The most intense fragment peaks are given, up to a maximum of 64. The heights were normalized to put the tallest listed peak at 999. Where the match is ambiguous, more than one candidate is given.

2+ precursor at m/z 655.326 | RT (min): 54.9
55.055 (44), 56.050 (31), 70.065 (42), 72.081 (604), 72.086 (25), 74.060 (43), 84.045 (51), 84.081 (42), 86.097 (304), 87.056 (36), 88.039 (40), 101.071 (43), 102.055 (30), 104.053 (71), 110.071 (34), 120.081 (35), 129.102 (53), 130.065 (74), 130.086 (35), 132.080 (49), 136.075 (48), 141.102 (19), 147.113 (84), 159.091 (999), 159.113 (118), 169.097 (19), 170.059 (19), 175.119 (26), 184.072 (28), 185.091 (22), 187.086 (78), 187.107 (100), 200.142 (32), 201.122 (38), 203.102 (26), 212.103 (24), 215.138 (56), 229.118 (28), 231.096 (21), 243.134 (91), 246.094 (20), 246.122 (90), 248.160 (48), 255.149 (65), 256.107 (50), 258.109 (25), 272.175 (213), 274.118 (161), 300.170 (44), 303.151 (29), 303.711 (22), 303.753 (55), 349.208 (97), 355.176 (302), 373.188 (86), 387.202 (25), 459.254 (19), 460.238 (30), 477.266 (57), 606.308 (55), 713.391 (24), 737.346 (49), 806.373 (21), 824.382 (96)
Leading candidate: VSWLSMEQTTK
Certainty: very strong
Mods: none; Molecular formula: C57H92N14O19S; Matched intensity: 79%; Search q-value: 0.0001; Precursor neutral mass: 1308.637 Da
Fragment matches: 159.091 (imm W); 72.081 (imm V); 86.097 (imm L/I); 355.176 (b3-H2O); 272.175 (internal WL-CO); 274.118 (internal SW); 159.113 (a2); 187.107 (b2); 349.208 (y3); 824.382 (y7); 246.122 (internal SW-CO); 373.188 (b3); 147.113 (y1); 104.053 (imm M); 477.266 (y4); 606.308 (y5); 129.102 (y1-H2O); 84.045 (imm E-H2O); 256.107 (internal SW-H2O); 737.346 (y6); 248.160 (y2); 300.170 (internal WL); 101.071 (imm Q); 74.060 (imm T); 84.081 (imm K-NH3); 201.122 (internal LS); 130.086 (y1-NH3); 460.238 (y4-NH3); 102.055 (imm E); 203.102 (internal TT); 387.202 (internal SWL); 258.109 (internal EQ); 185.091 (internal TT-H2O); 806.373 (y7-H2O); 459.254 (y4-H2O); 169.097 (b2-H2O)

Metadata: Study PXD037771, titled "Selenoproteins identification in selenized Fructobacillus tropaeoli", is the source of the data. Derived from Fructobacillus tropaeoli. Sample details: strain: CRL 2034; material: cell-free extract; medium: MRSf; time: 24 h growth; extract: size-exclusion chromatography selenium peak fraction, trypsin digest. Protein cleavage by trypsin. Instrument: Q Exactive HF, HCD.